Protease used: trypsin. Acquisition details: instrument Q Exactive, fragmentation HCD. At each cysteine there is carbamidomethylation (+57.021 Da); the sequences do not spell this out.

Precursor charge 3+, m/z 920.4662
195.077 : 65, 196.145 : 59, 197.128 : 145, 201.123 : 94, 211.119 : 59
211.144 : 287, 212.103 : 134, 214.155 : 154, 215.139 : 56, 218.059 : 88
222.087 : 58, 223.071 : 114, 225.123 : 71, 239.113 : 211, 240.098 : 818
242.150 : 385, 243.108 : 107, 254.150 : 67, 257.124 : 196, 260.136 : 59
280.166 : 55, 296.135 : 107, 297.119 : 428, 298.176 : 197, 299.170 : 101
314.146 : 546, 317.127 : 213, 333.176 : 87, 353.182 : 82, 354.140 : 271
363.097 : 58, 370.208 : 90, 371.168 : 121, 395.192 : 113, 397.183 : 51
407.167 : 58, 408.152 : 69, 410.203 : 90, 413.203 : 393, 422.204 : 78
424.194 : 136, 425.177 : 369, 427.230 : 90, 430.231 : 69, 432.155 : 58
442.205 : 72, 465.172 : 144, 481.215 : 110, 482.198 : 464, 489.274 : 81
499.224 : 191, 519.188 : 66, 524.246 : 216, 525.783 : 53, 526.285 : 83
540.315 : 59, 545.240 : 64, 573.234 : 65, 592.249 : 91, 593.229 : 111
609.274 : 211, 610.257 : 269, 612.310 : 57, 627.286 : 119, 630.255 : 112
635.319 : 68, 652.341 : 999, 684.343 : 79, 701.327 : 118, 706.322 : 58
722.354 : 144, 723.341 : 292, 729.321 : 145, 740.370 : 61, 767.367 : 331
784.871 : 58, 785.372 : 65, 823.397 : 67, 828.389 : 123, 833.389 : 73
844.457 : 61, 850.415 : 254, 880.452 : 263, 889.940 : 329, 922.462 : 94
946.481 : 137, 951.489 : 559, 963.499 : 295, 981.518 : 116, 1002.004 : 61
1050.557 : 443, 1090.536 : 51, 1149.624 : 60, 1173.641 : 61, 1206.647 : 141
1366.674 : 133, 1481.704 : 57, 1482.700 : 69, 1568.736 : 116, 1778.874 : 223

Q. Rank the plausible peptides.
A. {"QQGQGQIQLPLSDCGVVALDYRGEK": "firm"}

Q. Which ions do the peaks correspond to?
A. y3 +GEK at 333.18, y4 +R at 489.27, y5 +Y at 652.34, y6 +D at 767.37, y7 +L at 880.45, y8 +A at 951.49, y9 +V at 1050.56, y9 2+ at 525.78, y10 +V at 1149.62, y11 +G at 1206.65, y12 +C at 1366.67, y13 +D at 1481.70, y14 +S at 1568.74, y14 2+ at 784.87, y16 +PL at 1778.87, y16 2+ at 889.94, y17 2+ +L at 946.48, b2 +QQ at 257.12, b3 +G at 314.15, b4 +Q at 442.21, b5 +G at 499.22, b6 +Q at 627.29, b7 +I at 740.37, b9 +QL at 981.52, y5-NH3 at 635.32, y18-NH3 2+ at 1002.00, b2-H2O at 239.11, b2-NH3 at 240.10, b3-H2O at 296.14, b3-NH3 at 297.12, b4-H2O at 424.19, b4-NH3 at 425.18, b5-H2O at 481.22, b5-NH3 at 482.20, b6-H2O at 609.27, b6-NH3 at 610.26, b7-H2O at 722.35, b7-NH3 at 723.34, b8-H2O at 850.42, b9-H2O at 963.50, b11-H2O at 1173.64, int(LS) at 201.12, int(LP) at 211.14, int(QI-CO) at 214.16, int(CG) at 218.06, int(QI) at 242.15, int(GQG) at 243.11, int(PLS-H2O) at 280.17, int(PLS) at 298.18, int(GQI) at 299.17, int(CGV) at 317.13, int(SDC) at 363.10, int(QIQ) at 370.21, int(QGQG) at 371.17, int(PLSD) at 413.20, int(QGQI) at 427.23, int(DCGV) at 432.16, int(PLSDC) at 573.23, int(PLSDCG) at 630.26, y14 2+ isotope at 785.37, y13 isotope at 1482.70

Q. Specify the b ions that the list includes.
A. b2, b3, b4, b5, b6, b7 and b9.

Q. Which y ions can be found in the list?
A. y3, y4, y5, y6, y7, y8, y9, y10, y11, y12, y13, y14, y16 and y17.